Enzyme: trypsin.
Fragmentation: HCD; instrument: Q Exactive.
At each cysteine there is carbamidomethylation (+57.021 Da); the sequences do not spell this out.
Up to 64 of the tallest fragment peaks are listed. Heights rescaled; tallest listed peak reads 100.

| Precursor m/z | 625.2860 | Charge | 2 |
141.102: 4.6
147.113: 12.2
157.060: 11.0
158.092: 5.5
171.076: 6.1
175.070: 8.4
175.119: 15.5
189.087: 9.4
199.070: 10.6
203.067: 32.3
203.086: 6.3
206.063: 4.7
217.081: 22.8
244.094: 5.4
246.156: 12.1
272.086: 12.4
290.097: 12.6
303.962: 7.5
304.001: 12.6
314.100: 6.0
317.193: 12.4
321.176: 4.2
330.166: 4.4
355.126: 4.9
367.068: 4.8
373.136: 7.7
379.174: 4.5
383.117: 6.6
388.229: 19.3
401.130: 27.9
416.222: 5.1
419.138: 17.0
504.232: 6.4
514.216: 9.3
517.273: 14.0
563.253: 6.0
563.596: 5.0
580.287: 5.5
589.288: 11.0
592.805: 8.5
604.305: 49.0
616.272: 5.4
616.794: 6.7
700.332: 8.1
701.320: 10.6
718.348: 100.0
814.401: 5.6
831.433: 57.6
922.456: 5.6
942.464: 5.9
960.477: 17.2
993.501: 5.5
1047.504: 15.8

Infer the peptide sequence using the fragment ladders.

Taking the precursor at m/z 625.2860 with its charge of 2+, we get a neutral mass of 1248.557 Da.

y ions, from the C-terminus, starting at water plus a proton (19.018):
y1 175.119: +156.101 = R
y2 246.156: +71.037 = A
y3 317.193: +71.037 = A
y4 388.229: +71.036 = A
y5 517.273: +129.044 = E
y6 604.305: +87.032 = S
y7 718.348: +114.043 = N
y8 831.433: +113.085 = L/I
y9 960.477: +129.044 = E
y10 1047.504: +87.027 = S
From the last y ion to the intact peptide (MH+): 202.06 = possibly A + M, or D + S (order not shown)

The b series is read from the N-terminus and starts from a proton (1.007):
b2 203.067: +202.060 = possibly A + M, or D + S (order not shown)
b3 290.097: +87.030 = S
b4 419.138: +129.041 = E

Putting the steps together: [gap 202.060]SELNSEAAAR. This is not a full sequence. Read L as L or I.

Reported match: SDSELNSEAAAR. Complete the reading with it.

202.060 = SD (calculated 202.059)
Calculated mass 1248.558 Da; observed 1248.557 Da.

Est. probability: 0.99
Interpreted peaks: y1+ (175.12); y2+ (246.16); y3+ (317.19); y4+ (388.23); y5+ (517.27); y6+ (604.31); y7+ (718.35); y8+ (831.43); y8++ (416.22); y9+ (960.48); y10+ (1047.50); b2+ (203.07); b3+ (290.10); b4+ (419.14); y1-NH3+ (158.09); y7-H2O+ (700.33); y7-NH3+ (701.32); y8-NH3+ (814.40); y9-H2O+ (942.46); b3-H2O+ (272.09); b4-H2O+ (401.13); b5-H2O+ (514.22); a2+ (175.07); internal SE-CO (189.09); internal SE-H2O (199.07); internal SE (217.08); internal SEL (330.17)